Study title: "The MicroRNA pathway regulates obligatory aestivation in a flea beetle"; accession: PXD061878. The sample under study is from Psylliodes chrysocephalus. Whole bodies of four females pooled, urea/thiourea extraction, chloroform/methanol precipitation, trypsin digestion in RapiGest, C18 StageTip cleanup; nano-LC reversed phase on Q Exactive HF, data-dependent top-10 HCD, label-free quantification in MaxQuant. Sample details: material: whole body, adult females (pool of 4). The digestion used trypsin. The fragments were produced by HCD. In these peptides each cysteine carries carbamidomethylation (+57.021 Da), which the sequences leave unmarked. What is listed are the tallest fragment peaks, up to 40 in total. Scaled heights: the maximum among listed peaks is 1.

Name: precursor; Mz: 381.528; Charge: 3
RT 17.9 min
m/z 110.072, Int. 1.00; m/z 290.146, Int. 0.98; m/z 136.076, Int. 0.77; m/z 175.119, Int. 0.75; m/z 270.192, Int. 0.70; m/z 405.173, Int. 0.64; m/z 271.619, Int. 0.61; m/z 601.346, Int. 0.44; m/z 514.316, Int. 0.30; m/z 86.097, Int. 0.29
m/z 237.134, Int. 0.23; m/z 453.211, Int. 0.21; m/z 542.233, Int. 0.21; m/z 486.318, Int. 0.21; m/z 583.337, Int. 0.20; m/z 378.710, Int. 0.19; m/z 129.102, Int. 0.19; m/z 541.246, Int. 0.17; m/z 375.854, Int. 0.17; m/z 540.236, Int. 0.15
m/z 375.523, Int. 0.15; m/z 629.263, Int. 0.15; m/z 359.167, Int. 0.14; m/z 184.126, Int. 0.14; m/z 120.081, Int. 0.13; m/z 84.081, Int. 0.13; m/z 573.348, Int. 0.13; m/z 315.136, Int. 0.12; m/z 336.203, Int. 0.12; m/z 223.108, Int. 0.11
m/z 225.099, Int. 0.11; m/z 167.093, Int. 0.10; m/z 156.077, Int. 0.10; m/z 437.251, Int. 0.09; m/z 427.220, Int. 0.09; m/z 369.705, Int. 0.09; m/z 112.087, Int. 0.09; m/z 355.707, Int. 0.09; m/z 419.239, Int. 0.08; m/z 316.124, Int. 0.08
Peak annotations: 175.119 (y1 +R), 290.146 (y2 +D), 405.173 (y3 +N(deam)), 542.233 (y4 +H), 271.619 (y4++), 629.263 (y5 +S), 315.136 (y5++), 270.192 (b2 +RL), 184.126 (b3++ +P), 514.316 (b4 +F), 601.346 (b5 +S), 369.705 (b6++ +H), 427.220 (b7++ +N(deam)), 583.337 (b5-H2O), 486.318 (a4), 573.348 (a5), 375.523 (precursor-H2O+++), 375.854 (precursor-NH3+++), 225.099 (int. SH), 86.097 (Imm-L/I), 110.072 (Imm-H), 112.087 (Imm-R-NH3), 120.081 (Imm-F)
Best hit: RLPFSHN(deam)DR
Reliability: secure, 99%
Chemical formula: C49H75N17O15
Theoretical neutral mass: 1141.5629 Da
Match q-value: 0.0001
Protein match: arginine kinase (PSYICH_LOCUS4145, A0A9P0CNS8)
Residues: 256-264
Taxon: Psylliodes chrysocephalus
Neutral mass: 1141.562 Da
Residues the ladder does not order: R1-L2